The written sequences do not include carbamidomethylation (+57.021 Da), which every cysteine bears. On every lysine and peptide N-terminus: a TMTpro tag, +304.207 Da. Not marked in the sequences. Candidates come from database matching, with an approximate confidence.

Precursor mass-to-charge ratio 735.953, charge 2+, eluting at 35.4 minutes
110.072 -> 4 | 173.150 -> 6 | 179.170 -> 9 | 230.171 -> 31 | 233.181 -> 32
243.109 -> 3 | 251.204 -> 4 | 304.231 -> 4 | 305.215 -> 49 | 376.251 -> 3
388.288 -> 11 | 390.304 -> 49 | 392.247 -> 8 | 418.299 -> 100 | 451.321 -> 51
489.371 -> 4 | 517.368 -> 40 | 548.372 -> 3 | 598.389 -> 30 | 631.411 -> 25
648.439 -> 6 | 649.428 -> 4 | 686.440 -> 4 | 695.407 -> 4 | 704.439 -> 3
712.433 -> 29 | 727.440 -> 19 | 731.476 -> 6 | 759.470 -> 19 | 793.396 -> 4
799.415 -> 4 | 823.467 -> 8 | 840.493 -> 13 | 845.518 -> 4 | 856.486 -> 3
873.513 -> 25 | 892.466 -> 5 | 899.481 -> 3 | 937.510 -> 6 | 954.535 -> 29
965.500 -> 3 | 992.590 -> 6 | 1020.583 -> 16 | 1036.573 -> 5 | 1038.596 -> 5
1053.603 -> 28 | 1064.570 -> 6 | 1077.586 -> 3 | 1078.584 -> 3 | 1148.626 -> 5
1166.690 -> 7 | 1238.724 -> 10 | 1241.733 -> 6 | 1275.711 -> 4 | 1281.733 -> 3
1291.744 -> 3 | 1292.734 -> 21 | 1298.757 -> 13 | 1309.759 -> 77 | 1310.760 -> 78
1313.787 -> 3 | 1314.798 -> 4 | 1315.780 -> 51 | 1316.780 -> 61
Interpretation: IVNQNFK (99%)
PTMs: only the fixed ones; Formula: C55[13C]14H113N13[15N]4O17; Monoisotopic mass: 1469.8851 Da; Share of listed intensity explained: 53%; Backbone bonds with an ion: 6 of 6; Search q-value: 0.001; Protein match: Structural maintenance of chromosomes protein 4 (SMC4, Q9NTJ3); Position in protein: 87-93; Protein's organism: Homo sapiens; Order not fixed by the main ion series: none
Marked peaks: y1 +K = 451.321, y2 +F = 598.389, y3 +N = 712.433, y4 +Q = 840.493, y5 +N = 954.535, y6 +V = 1053.603, b1 +I = 418.299, b2 +V = 517.368, b3 +N = 631.411, b4 +Q = 759.470, b5 +N = 873.513, b6 +F = 1020.583, y3-17 = 695.407, y4-17 = 823.467, y5-17 = 937.510, y6-17 = 1036.573, b5-17 = 856.486, a1 = 390.304, a2 = 489.371, a4 = 731.476, a5 = 845.518, a6 = 992.590, precursor-17^2 = 727.440, NQ internal = 243.109, tag ion = 305.215

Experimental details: Taxonomy: Homo sapiens. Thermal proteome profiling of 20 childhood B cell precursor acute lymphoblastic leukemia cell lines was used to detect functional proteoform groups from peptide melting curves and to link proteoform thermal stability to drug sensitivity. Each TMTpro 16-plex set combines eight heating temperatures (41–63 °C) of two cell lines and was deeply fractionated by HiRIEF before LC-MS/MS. Sample conditions: material: cells; health: childhood B cell precursor acute lymphoblastic leukemia; extract: soluble protein after heat treatment; fraction: 57. The protease here was trypsin. Precursors were fragmented using HCD; instrument: Q Exactive HF.